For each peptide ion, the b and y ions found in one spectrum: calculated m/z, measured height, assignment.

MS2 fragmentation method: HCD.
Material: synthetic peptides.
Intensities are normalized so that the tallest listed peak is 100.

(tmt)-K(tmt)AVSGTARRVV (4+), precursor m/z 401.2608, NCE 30
294.218 22 b1^2
329.736 44 b2^2
373.256 11 y3
379.270 56 b3^2
410.596 11 b8^3
422.786 44 b4^2
423.251 11 y8^2
451.297 100 b5^2
462.630 11 b9^3
472.785 11 y9^2
501.821 11 b6^2
508.304 22 y10^2

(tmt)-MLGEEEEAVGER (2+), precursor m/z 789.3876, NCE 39
175.119 15 y1
361.211 14 b1
460.251 2 y4
474.295 7 b2
531.289 10 y5
660.359 10 b4
789.374 100 y7
918.444 10 b6
1047.487 8 b7
1104.480 7 y10
1118.524 7 b8
1217.592 9 b9
1274.614 1 b10
1403.656 2 b11

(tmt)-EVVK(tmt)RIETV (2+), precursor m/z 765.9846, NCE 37
219.134 5 y2
359.213 62 b1
457.807 11 b4^2
458.281 39 b2
535.858 60 b5^2
537.348 12 y7^2
557.350 15 b3
586.882 36 y8^2
592.400 13 b6^2
617.362 9 y5
656.921 100 b7^2
707.445 31 b8^2
914.608 8 b4
974.620 12 y6
1073.688 19 y7
1172.756 23 y8

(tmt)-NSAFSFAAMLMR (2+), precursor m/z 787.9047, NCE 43
175.119 100 y1
344.213 53 b1
419.243 12 y3
431.245 46 b2
502.282 48 b3
550.284 9 y4
649.351 38 b4
692.358 10 y6
736.383 50 b5
839.427 9 y7
883.451 27 b6
926.459 16 y8
954.488 35 b7
1025.525 43 b8
1073.527 14 y9
1144.564 11 y10
1156.566 6 b9
1231.596 10 y11

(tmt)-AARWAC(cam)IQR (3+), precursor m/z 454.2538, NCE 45
175.119 100 y1
264.676 31 b3^2
301.207 38 b1
303.178 20 y2
357.716 6 b4^2
372.244 34 b2
393.235 15 b5^2
416.262 14 y3
473.250 11 b6^2
528.346 4 b3
530.777 3 y8^2
576.292 27 y4
647.329 39 y5
833.409 21 y6

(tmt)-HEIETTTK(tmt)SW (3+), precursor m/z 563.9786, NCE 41
184.118 3 b1^2
205.097 10 y1
248.639 15 b2^2
292.129 8 y2
305.182 9 b3^2
367.229 47 b1
369.703 9 b4^2
420.227 2 b5^2
496.272 100 b2
609.356 28 b3
649.387 17 y3
699.903 1 b8^2
738.398 20 b4
750.435 16 y4
839.446 2 b5
851.482 8 y5
952.530 5 y6
1081.573 1 y7

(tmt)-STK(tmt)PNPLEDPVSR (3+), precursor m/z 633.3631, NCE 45
175.119 21 y1
262.151 5 y2
317.202 7 b1
361.219 2 y3
388.258 13 b3^2
418.250 6 b2
436.784 1 b4^2
458.272 100 y4
493.805 31 b5^2
542.332 3 b6^2
573.299 3 y5
598.874 3 b7^2
663.395 2 b8^2
702.342 2 y6
720.909 8 b9^2
775.508 2 b3
815.426 2 y7
912.479 5 y8
986.604 2 b5
1026.521 1 y9
1123.574 5 y10

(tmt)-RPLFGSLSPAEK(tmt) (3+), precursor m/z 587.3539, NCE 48
193.639 2 b1^2
298.708 4 b3^2
337.208 5 y4^2
372.242 6 b4^2
376.276 100 y1
386.271 42 b1
400.753 21 b5^2
444.269 46 b6^2
483.324 3 b2
500.811 8 b7^2
505.318 77 y2
544.327 7 b8^2
576.355 97 y3
596.408 4 b3
673.408 55 y4
743.477 4 b4
760.440 10 y5
800.498 10 b5
887.530 20 b6
1000.614 3 b7
1087.646 3 b8

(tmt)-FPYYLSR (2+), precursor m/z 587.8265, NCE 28
175.119 46 y1
262.151 3 y2
375.235 3 y3
377.239 100 b1
538.298 4 y4
637.355 20 b3
798.414 96 y6
800.418 31 b4
913.502 24 b5
1000.534 16 b6

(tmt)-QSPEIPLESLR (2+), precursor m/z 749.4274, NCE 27
175.119 49 y1
288.203 5 y2
358.229 100 b1
375.235 50 y3
445.261 85 b2
671.356 57 b4
714.414 36 y6
784.440 82 b5
827.499 28 y7
994.577 7 b7
1053.594 43 y9
1123.620 26 b8
1140.626 47 y10
1323.736 11 b10

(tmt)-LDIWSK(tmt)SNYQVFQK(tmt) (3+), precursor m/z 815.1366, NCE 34
343.254 73 b1
376.276 77 y1
458.281 81 b2
504.334 38 y2
571.365 27 b3
601.371 19 b6^2
644.887 15 b7^2
651.403 58 y3
701.908 46 b8^2
750.471 38 y4
757.445 19 b4
783.440 100 b9^2
800.467 31 y9^2
843.983 27 y10^2
844.477 23 b5
847.469 88 b10^2
878.530 23 y5
897.004 31 b11^2
937.022 23 y11^2
970.538 23 b12^2
993.564 46 y12^2
1034.567 15 b13^2
1041.593 8 y6
1051.078 23 y13^2
1155.636 12 y7
1242.668 8 y8